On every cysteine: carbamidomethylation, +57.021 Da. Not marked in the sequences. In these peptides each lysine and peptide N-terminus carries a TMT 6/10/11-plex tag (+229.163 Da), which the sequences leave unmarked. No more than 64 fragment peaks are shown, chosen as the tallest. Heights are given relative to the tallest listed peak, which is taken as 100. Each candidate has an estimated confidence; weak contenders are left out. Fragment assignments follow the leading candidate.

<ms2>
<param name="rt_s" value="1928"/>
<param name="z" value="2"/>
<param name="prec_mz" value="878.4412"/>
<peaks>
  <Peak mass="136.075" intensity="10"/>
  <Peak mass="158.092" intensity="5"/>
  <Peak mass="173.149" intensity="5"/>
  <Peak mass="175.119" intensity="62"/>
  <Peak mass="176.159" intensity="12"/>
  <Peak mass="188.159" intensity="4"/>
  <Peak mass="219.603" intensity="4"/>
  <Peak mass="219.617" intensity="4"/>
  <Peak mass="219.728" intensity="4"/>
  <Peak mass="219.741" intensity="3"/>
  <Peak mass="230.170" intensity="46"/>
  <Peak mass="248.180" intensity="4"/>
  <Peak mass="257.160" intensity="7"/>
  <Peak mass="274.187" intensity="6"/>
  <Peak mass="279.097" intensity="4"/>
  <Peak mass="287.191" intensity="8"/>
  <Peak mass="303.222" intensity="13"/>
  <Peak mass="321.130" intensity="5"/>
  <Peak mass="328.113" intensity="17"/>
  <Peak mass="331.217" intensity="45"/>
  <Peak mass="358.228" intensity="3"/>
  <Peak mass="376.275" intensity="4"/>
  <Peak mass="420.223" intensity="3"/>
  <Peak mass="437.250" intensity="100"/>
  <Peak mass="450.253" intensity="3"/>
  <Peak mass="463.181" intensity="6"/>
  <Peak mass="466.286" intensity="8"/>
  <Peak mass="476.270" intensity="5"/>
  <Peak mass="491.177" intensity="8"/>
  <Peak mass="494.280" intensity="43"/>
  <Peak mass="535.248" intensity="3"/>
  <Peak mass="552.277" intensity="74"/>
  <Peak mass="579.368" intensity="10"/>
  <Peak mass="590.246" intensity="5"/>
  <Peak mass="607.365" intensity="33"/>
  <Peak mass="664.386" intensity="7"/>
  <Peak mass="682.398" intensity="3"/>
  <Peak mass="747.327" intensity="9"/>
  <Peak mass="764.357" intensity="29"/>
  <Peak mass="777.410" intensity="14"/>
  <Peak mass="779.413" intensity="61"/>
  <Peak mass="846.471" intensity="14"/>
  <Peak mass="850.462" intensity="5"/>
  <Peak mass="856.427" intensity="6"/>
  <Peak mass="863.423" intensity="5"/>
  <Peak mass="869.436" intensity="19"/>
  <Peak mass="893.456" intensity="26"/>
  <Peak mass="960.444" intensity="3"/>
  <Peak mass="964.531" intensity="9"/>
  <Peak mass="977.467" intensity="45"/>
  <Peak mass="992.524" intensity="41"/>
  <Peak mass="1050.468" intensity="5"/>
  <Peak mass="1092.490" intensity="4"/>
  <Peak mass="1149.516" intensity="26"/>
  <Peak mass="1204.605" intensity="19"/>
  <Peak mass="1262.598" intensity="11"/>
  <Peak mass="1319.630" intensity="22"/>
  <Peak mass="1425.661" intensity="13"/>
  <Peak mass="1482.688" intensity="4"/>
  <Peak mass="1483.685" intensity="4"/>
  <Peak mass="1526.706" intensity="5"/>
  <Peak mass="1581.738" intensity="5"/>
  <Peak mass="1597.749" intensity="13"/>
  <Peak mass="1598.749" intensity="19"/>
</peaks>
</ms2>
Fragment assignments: y1 +R (175.119), y2 +V (274.187), y3 +Y (437.250), y4 +D (552.277), y6 +PD (764.357), y7 +V (863.423), y8 +N (977.467), y9 +D (1092.490), y10 +G (1149.516), y11 +I (1262.598), y12 +Y (1425.661), b1 +T (331.217), b2 +Y (494.280), b3 +I (607.365), b4 +G (664.386), b5 +D (779.413), b6 +N (893.456), b7 +V (992.524), b9 +PD (1204.605), b10 +D (1319.630), b11 +Y (1482.688), y1-17 (158.092), y2-17 (257.160), y3-17 (420.223), y4-17 (535.248), y6-17 (747.327), y8-17 (960.444), b2-18 (476.270), a1 (303.222), a2 (466.286), a3 (579.368), a7 (964.531), precursor-18^2 (869.436), DY internal (279.097), PDD internal (328.113), PDDY internal (491.177), PDDYV internal (590.246), Y immonium (136.075), tag ion (230.170), b11+i (1483.685)
Suggested sequence: TYIGDNVPDDYVR
ID confidence: 0.99
Alternatives: n/a
Matched intensity: 85%
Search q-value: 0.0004
Species: Oceanidesulfovibrio marinus
Observed mass: 1754.868 Da
Termini: one end was not made by the enzyme
Order not shown by the fragments: P8-D9

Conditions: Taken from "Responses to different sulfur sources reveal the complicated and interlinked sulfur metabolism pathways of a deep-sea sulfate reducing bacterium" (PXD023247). Biological source: Oceanidesulfovibrio marinus. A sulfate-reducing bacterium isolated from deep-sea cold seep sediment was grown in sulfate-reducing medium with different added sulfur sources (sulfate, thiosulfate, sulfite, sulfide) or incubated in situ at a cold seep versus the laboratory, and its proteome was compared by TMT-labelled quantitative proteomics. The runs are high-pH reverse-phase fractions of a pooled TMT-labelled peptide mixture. Sample conditions: run type: fraction series; strain: CS1; material: cells. Protein cleavage by trypsin. Data were collected with HCD fragmentation on Q Exactive Plus.